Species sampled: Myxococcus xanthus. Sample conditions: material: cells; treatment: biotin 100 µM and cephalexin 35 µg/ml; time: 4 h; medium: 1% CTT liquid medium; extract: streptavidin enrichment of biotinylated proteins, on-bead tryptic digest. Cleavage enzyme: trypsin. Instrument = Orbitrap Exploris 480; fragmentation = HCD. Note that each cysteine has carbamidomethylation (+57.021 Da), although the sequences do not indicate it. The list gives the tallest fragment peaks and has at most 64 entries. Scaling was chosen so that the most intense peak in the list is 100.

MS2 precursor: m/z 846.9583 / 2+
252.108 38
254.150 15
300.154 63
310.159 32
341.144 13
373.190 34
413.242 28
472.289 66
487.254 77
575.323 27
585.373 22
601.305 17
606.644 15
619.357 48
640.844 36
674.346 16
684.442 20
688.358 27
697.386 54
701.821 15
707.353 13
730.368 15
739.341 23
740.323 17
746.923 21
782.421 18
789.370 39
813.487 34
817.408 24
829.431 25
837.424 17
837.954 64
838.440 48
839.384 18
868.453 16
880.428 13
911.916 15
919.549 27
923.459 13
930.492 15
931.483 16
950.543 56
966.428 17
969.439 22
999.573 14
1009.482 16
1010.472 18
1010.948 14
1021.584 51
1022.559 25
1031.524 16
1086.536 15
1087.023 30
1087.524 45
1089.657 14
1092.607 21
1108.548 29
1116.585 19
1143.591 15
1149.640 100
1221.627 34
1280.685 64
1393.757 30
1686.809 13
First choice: EAVLMGAAHEVLPLSR (confidence 0.99)
Chemical formula: C74H125N21O22S
Precursor mass error: -0.5 ppm
Intensity explained: 52%
Cleavages seen: 11 of 15
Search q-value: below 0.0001
Observed mass: 1691.902 Da
Order not shown by the fragments: E1-A2, P13-R16
Matched peaks:
252.108 38 none
254.150 15 none
300.154 63 b3
310.159 32 none
341.144 13 none
373.190 34 internal LMGA
413.242 28 b4
472.289 66 y4
487.254 77 none
575.323 27 y11^2
585.373 22 y5
601.305 17 b6
606.644 15 none
619.357 48 none
640.844 36 y12^2
674.346 16 none
684.442 20 y6
688.358 27 none
697.386 54 y13^2
701.821 15 none
707.353 13 none
730.368 15 none
739.341 23 none
740.323 17 none
746.923 21 y14^2
782.421 18 none
789.370 39 none
813.487 34 y7
817.408 24 none
829.431 25 none
837.424 17 none
837.954 64 precursor-H2O^2
838.440 48 precursor-NH3^2
839.384 18 none
868.453 16 none
880.428 13 b9
911.916 15 none
919.549 27 none
923.459 13 none
930.492 15 none
931.483 16 none
950.543 56 y8
966.428 17 none
969.439 22 none
999.573 14 none
1009.482 16 b10
1010.472 18 none
1010.948 14 none
1021.584 51 y9
1022.559 25 none
1031.524 16 none
1086.536 15 none
1087.023 30 none
1087.524 45 none
1089.657 14 none
1092.607 21 y10
1108.548 29 b11
1116.585 19 none
1143.591 15 none
1149.640 100 y11
1221.627 34 b12
1280.685 64 y12
1393.757 30 y13
1686.809 13 none